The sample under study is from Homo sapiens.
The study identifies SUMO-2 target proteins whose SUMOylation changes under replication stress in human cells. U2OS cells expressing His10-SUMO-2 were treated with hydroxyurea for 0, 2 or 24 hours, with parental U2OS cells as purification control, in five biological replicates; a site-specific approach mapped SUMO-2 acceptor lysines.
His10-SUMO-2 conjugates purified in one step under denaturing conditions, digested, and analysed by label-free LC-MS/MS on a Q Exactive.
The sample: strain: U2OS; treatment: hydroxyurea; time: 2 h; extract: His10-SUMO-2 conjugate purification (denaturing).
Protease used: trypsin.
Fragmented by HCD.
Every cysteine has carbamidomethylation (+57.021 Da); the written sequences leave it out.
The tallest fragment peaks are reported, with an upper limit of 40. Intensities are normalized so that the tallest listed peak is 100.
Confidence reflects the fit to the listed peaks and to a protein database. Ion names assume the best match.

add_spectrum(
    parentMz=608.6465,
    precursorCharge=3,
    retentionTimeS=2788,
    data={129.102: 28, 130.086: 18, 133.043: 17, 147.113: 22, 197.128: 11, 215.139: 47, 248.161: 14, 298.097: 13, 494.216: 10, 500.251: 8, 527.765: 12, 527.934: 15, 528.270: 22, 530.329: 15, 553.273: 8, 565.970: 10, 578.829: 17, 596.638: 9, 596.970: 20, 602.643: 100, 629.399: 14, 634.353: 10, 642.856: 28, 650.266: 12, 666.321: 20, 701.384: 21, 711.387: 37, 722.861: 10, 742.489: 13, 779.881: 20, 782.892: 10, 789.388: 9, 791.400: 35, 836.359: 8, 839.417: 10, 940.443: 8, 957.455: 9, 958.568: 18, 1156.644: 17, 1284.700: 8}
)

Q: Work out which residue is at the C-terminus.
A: The residue is lysine (K).

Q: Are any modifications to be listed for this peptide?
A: No, nothing to report.

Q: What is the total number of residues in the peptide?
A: 14 residues in total.

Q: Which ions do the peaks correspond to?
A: y1 147.113, y2 248.161, y6 701.384, y9 1156.644, y9++ 578.829, y10 1284.700, y10++ 642.856, y11++ 711.387, y12++ 791.400, y12+++ 527.934, b13++ 839.417, y1-H2O 129.102, y1-NH3 130.086, y12-NH3++ 782.892, b5-H2O 650.266, b6-H2O 836.359, b8-H2O++ 553.273, b10-H2O++ 666.321, b11-H2O++ 722.861, b12-H2O++ 779.881, a2 215.139, parent-H2O+++ 602.643, CH internal 298.097, Imm-C(cam) 133.043, y12+++ isotope 528.270

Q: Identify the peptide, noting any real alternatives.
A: {"ELCHQWLRPEINTK": "confident"}